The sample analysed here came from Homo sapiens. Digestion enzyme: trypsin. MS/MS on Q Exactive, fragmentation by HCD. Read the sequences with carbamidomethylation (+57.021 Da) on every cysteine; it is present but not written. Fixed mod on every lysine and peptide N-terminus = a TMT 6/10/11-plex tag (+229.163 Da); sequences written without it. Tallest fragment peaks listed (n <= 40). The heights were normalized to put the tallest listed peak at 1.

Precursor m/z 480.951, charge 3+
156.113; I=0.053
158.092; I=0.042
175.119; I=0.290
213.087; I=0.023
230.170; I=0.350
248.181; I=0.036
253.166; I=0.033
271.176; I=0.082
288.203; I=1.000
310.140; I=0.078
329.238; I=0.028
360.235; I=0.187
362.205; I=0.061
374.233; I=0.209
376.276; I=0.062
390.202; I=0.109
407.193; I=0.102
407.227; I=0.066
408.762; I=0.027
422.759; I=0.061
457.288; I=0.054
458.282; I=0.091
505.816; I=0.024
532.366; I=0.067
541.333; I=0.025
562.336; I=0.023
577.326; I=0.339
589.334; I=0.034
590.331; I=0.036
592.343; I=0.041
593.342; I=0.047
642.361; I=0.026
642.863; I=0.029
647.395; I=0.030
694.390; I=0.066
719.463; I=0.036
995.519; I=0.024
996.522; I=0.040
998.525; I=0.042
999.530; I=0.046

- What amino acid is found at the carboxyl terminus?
  R = arginine.

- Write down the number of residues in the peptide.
  Peptide length = 8 residues.

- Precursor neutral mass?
  With 1.00728 as the proton mass, (m/z − 1.00728) × 3 = 1439.831 Da.

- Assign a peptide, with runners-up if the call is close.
  1. CKPPPDIR | high, 95%

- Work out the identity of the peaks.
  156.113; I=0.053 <?>
158.092; I=0.042 <y1-NH3>
175.119; I=0.290 <y1>
213.087; I=0.023 <internal PD>
230.170; I=0.350 <cleaved tag>
248.181; I=0.036 <?>
253.166; I=0.033 <?>
271.176; I=0.082 <y2-NH3>
288.203; I=1.000 <y2>
310.140; I=0.078 <internal PPD>
329.238; I=0.028 <?>
360.235; I=0.187 <?>
362.205; I=0.061 <a1>
374.233; I=0.209 <b2^2>
376.276; I=0.062 <?>
390.202; I=0.109 <b1>
407.193; I=0.102 <internal PPPD>
407.227; I=0.066 <?>
408.762; I=0.027 <?>
422.759; I=0.061 <b3^2>
457.288; I=0.054 <?>
458.282; I=0.091 <?>
505.816; I=0.024 <?>
532.366; I=0.067 <?>
541.333; I=0.025 <?>
562.336; I=0.023 <?>
577.326; I=0.339 <b6^2>
589.334; I=0.034 <?>
590.331; I=0.036 <?>
592.343; I=0.041 <?>
593.342; I=0.047 <?>
642.361; I=0.026 <?>
642.863; I=0.029 <?>
647.395; I=0.030 <?>
694.390; I=0.066 <y6>
719.463; I=0.036 <a2>
995.519; I=0.024 <?>
996.522; I=0.040 <?>
998.525; I=0.042 <?>
999.530; I=0.046 <?>

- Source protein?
  C4b-binding protein alpha chain (C4BPA, P04003), residues 175 to 182.

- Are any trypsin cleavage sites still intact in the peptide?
  No, none.

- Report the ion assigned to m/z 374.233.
  The peak at m/z 374.233 belongs to b2^2, i.e. the first 2 residues (CK), charge 2+.